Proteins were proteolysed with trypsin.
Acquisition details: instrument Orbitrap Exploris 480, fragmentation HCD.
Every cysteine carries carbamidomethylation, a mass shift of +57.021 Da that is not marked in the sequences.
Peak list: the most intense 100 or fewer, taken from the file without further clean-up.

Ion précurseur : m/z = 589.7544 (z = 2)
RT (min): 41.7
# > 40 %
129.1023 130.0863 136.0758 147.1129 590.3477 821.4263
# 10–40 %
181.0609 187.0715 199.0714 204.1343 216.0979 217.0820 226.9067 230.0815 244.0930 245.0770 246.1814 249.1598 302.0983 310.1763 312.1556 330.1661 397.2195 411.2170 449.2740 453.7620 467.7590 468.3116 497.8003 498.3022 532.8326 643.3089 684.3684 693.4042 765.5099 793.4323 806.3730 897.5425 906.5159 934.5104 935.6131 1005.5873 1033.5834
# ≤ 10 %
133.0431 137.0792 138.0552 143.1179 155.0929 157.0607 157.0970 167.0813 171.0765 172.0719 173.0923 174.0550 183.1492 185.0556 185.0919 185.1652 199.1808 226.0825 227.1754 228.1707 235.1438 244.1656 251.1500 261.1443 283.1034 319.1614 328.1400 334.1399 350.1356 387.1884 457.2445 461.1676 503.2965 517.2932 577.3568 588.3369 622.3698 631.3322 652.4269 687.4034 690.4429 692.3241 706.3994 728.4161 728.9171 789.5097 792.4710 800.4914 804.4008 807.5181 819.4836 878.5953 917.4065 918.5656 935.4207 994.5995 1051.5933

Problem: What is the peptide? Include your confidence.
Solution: NEEYGEFYK
Match probability: 99%

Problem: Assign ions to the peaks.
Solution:
| m/z | ion |
|---|---|
| 147.1129 | y_1 |
| 310.1763 | y_2 |
| 457.2445 | y_3 |
| 643.3089 | y_5 |
| 806.3730 | y_6 |
| 935.4207 | y_7 |
| 244.0930 | b_2 |
| 129.1023 | y_1-H2O |
| 130.0863 | y_1-NH3 |
| 917.4065 | y_7-H2O |
| 226.0825 | b_2-H2O |
| 216.0979 | a_2 |
| 334.1399 | internal GEF |
| 350.1356 | internal EYG |
| 136.0758 | imm. Y |
| 137.0792 | imm. Y isotope |

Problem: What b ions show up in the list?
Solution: b2.

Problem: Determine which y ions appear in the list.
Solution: y1, y2, y3, y5, y6 and y7.